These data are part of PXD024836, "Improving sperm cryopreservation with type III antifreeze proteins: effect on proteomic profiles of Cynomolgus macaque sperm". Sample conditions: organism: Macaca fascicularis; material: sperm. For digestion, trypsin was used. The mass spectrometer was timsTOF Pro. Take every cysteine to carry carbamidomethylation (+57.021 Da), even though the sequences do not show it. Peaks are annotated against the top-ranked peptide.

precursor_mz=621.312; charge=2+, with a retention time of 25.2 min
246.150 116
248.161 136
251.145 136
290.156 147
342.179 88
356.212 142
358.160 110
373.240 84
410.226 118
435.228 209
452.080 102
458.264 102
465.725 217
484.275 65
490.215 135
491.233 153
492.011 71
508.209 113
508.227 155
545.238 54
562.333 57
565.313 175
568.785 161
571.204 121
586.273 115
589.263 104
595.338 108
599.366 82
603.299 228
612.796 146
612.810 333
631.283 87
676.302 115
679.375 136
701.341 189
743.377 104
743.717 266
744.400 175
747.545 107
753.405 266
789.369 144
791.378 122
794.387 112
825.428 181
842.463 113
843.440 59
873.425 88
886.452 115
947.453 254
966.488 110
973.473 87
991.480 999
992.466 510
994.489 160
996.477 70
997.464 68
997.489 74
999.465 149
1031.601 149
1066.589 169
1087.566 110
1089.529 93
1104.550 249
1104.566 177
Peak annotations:
603.299 → y5
991.480 → y8 +TTW
1104.566 → y9 +L
996.477 → b8
586.273 → y5-NH3
873.425 → y7-NH3
973.473 → y8-H2O
435.228 → b4-H2O
612.810 → prec-NH3++
358.160 → internal-LED
Leading candidate: HLTTWLEDAR
Certainty: 0.75
Neutral mass: 1240.609 Da